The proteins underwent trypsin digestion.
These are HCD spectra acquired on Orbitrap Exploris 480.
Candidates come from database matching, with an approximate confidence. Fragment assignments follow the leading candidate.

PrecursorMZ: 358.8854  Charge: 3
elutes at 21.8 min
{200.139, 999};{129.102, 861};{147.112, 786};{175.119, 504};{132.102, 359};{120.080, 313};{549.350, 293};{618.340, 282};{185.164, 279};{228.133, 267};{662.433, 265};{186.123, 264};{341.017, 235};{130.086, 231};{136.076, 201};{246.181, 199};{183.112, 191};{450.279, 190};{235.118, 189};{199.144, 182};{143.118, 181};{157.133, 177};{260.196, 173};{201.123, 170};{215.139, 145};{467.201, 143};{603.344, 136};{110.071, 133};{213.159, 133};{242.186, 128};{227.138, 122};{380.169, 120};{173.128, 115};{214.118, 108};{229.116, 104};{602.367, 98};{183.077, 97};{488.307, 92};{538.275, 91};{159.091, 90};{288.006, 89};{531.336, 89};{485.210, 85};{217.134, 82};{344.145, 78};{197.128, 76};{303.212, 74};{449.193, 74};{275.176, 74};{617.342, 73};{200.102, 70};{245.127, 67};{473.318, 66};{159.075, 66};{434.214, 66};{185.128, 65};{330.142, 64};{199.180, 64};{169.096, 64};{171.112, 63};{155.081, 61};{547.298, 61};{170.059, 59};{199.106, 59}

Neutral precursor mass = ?
1073.634 Da, found by subtracting 1.00728 from the m/z and multiplying the difference by 3.

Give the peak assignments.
[(120.080, "imm F"), (175.119, "y1"), (183.077, "b2-NH3"), (200.102, "b2"), (217.134, "y3-NH3 2+"), (275.176, "y4 2+"), (303.212, "y2"), (450.279, "y3"), (531.336, "y4-H2O"), (549.350, "y4"), (662.433, "y5")]

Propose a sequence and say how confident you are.
1) AQNVIVFKR | 0.99